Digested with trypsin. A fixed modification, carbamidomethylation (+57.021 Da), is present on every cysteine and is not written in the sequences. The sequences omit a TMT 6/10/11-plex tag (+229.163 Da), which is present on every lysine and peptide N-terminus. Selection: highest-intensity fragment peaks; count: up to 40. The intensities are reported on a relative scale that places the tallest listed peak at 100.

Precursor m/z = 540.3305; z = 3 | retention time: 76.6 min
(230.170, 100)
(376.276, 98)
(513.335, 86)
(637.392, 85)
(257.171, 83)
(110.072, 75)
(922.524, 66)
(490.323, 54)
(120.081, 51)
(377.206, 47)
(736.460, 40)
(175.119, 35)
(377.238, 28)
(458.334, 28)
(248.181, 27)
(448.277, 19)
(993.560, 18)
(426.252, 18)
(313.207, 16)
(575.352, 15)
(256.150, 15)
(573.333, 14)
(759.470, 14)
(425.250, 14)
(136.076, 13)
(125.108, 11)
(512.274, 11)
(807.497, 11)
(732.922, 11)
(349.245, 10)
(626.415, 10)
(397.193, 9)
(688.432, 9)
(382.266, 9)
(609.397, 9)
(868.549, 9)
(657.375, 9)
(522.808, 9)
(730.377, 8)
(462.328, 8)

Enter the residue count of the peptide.
10 residues.

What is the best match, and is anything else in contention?
FLFVADAIHK - very strong

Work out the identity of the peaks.
110.072 imm(H), 120.081 imm(F), 230.170 tag ion, 257.171 y2(2+), 349.245 a1, 376.276 y1, 377.238 b1, 462.328 a2, 490.323 b2, 513.335 y2, 609.397 a3, 626.415 y3, 637.392 b3, 736.460 b4, 807.497 b5, 922.524 b6, 993.560 b7

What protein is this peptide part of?
Ribulose bisphosphate carboxylase large chain (cbbL, Q31NB3), residues 215 to 224.

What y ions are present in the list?
y1, y2 and y3.

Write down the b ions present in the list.
b1, b2, b3, b4, b5, b6 and b7.

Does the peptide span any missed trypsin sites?
Missed cleavages: none.